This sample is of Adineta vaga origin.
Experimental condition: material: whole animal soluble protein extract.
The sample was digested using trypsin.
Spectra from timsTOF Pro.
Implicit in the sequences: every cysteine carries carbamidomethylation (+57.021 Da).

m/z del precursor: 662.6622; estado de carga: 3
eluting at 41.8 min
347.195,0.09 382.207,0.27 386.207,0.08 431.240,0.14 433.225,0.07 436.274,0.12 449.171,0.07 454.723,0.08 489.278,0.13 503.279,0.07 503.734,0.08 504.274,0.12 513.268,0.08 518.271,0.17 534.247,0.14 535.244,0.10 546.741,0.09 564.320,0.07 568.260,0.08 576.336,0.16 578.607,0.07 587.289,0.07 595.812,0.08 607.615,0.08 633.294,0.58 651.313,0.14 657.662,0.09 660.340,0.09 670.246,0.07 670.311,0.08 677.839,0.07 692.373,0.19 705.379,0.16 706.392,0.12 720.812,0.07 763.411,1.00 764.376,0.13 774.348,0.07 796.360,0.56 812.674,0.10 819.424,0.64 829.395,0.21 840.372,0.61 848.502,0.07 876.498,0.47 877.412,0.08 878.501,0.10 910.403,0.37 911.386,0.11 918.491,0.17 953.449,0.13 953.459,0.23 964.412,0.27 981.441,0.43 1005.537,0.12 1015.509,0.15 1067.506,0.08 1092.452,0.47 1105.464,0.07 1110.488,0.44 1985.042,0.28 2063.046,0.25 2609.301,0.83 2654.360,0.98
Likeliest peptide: LHAIEQAIEANYDSQQR
Confidence in the match: 99%
Modified residues: none; Intensity explained: 40%; Bond coverage: 10 of 16; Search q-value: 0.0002; Measured neutral mass: 1984.965 Da; Residues the ladder does not order: L1-E5, Q15-R17
Assigned peaks: 382.207 = b7^2; 431.240 = y3; 503.279 = b9^2; 518.271 = y4; 546.741 = y9-H2O^2; 564.320 = b5; 587.289 = b11-NH3^2; 595.812 = b11^2; 633.294 = y5; 692.373 = b6; 763.411 = b7; 796.360 = y6; 848.502 = a8; 876.498 = b8; 910.403 = y7; 964.412 = y8-NH3; 981.441 = y8; 1005.537 = b9; 1110.488 = y9